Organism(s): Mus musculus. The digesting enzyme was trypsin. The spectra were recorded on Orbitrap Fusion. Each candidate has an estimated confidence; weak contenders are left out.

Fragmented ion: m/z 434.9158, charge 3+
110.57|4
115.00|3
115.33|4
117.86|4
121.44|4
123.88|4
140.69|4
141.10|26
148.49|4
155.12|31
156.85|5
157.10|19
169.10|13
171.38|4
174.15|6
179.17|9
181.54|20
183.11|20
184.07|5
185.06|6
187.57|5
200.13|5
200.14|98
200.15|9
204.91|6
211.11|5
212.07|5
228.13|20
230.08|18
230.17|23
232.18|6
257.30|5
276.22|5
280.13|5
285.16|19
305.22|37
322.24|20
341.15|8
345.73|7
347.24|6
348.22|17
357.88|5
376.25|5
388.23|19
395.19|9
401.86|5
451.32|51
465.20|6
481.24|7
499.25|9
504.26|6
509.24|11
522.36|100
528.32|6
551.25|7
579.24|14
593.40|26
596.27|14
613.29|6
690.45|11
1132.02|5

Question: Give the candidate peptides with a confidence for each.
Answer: NIGVDNPAAK(tmtpro)
Posterior probability: 99%
Next best: none close

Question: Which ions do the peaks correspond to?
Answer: 141.10 [internal-PA-CO], 157.10 [internal-GV], 169.10 [internal-PA], 200.14 [a2], 211.11 [b2-NH3], 228.13 [b2], 230.08 [internal-DN], 285.16 [b3], 305.22 [intact tag], 345.73 [y4^2], 451.32 [y1], 481.24 [b5-H2O], 499.25 [b5], 522.36 [y2], 593.40 [y3], 596.27 [b6-NH3], 613.29 [b6], 690.45 [y4]

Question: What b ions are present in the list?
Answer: b2, b3, b5 and b6.

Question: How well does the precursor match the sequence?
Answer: Error in ppm: -0.6 (calculated m/z 434.9161).

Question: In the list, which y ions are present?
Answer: y1, y2, y3 and y4.

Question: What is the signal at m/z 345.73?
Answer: mz=345.73; ion=y4^2; description=the last 4 residues (PAAK), charge 2+